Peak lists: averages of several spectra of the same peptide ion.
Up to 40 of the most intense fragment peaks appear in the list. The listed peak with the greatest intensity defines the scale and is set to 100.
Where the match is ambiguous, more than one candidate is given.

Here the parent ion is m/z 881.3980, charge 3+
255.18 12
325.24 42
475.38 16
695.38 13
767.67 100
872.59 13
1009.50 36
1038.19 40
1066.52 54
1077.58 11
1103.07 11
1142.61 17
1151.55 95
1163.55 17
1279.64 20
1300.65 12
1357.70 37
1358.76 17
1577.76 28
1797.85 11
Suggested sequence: VATAPGAGGYGYGYGYAGFEGEEDRK
Match confidence: 0.90
Mods: none; Molecular formula: C118H164N30O40; Theoretical neutral mass: 2641.1721 Da; Share of listed intensity explained: 65%; Residues whose order the peaks leave open: V1-A4, P5-A7, G8-Y10, G11-Y12, G13-Y14, Y16-A17, F19-K26
Interpreted peaks:
  1009.50 y(8)
  1066.52 y(9)
  1300.65 y(11)
  1357.70 y(12)
  1577.76 y(14)
  1797.85 y(16)
  1038.19 y(19)^2
  767.67 y(22)^3
  255.18 b(3)-NH3
  325.24 b(4)-H2O
  1358.76 y(12) M+1

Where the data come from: Biological source: Zea mays. Fragmentation mode: HCD. Fragment tolerance: 0.5 m/z.